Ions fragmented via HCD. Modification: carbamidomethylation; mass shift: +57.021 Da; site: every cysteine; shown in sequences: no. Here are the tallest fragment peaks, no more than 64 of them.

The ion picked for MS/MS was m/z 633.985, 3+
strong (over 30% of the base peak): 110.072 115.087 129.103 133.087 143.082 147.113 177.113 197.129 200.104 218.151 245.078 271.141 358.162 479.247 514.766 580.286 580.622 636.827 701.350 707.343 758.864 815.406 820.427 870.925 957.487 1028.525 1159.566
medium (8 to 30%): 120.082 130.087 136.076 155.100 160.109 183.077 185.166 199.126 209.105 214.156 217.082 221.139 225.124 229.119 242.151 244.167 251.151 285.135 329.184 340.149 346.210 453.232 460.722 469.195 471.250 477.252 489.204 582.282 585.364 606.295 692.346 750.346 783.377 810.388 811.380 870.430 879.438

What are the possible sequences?
1. AAQLDELMAHLTEMQAK - 99%

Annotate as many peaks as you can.
- 147.113: y1 +K
- 218.151: y2 +A
- 346.210: y3 +Q
- 477.252: y4 +M
- 606.295: y5 +E
- 707.343: y6 +T
- 820.427: y7 +L
- 957.487: y8 +H
- 479.247: y8^2+
- 1028.525: y9 +A
- 514.766: y9^2+
- 1159.566: y10 +M
- 580.286: y10^2+
- 636.827: y11^2+ +L
- 701.350: y12^2+ +E
- 758.864: y13^2+ +D
- 815.406: y14^2+ +L
- 879.438: y15^2+ +Q
- 143.082: b2 +AA
- 271.141: b3 +Q
- 129.103: y1-18
- 130.087: y1-17
- 329.184: y3-17
- 692.346: y12-18^2+
- 750.346: y13-17^2+
- 870.430: y15-18^2+
- 870.925: y15-17^2+
- 115.087: a2
- 200.104: internal AQ
- 209.105: internal AH
- 214.156: internal QL-28
- 217.082: internal DE-28
- 229.119: internal LD
- 242.151: internal QL
- 245.078: internal DE
- 251.151: internal HL
- 340.149: internal LDE-18
- 358.162: internal LDE
- 453.232: internal LMAH
- 471.250: internal LDEL
- 489.204: internal DELM
- 110.072: H immonium

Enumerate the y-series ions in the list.
y1, y2, y3, y4, y5, y6, y7, y8, y9, y10, y11, y12, y13, y14 and y15.